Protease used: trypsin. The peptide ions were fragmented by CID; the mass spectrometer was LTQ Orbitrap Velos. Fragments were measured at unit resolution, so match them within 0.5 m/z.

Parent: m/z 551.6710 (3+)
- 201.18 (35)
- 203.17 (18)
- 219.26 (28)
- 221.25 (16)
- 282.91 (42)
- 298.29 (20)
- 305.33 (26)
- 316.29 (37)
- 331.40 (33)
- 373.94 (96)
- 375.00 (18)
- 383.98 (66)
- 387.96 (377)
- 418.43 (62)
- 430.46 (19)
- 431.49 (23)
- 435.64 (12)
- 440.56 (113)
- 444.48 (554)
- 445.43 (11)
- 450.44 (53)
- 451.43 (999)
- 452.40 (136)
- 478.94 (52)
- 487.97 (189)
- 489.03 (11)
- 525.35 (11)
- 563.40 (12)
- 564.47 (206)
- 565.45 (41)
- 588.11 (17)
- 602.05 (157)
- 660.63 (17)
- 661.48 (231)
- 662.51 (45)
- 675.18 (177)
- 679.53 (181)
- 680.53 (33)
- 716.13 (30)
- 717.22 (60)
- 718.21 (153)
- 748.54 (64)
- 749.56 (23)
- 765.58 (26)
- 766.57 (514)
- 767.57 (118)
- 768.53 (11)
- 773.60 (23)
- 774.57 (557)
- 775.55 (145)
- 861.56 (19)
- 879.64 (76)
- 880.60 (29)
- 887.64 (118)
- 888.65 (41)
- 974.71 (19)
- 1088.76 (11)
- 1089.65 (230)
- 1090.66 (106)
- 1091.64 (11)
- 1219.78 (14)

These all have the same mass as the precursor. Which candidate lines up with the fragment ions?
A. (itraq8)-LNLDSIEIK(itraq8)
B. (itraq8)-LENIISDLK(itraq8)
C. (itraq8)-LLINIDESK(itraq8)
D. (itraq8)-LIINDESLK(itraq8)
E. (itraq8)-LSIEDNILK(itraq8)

(itraq8)-LENIISDLK(itraq8), listed as B. Totals of matched b and y ions: 5 for A, 14 for B, 2 for C, 5 for D and 5 for E.

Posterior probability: 99%
Fragment matches:
* 451.43 = y1
* 774.57 = b4
* 444.48 = b5^2+
* 766.57 = y4
* 387.96 = b4^2+
* 661.48 = b3
* 1089.65 = b7
* 564.47 = y2
* 487.97 = b6^2+ or y6-H2O^2+
* 679.53 = y3
* 602.05 = b8^2+
* 775.55 = b4 isotope
* 452.40 = y1 isotope
* 767.57 = y4 isotope
* 887.64 = b5
* 440.56 = y5^2+
* 1090.66 = b7 isotope
* 879.64 = y5
* 383.98 = y4^2+
* 748.54 = y4-H2O
* 418.43 = b1
* 478.94 = b6-H2O^2+
* 282.91 = y2^2+
* 888.65 = b5 isotope
* 565.45 = y2 isotope
* 680.53 = y3 isotope
* 880.60 = y5 isotope
* 431.49 = y5-H2O^2+
* 974.71 = b6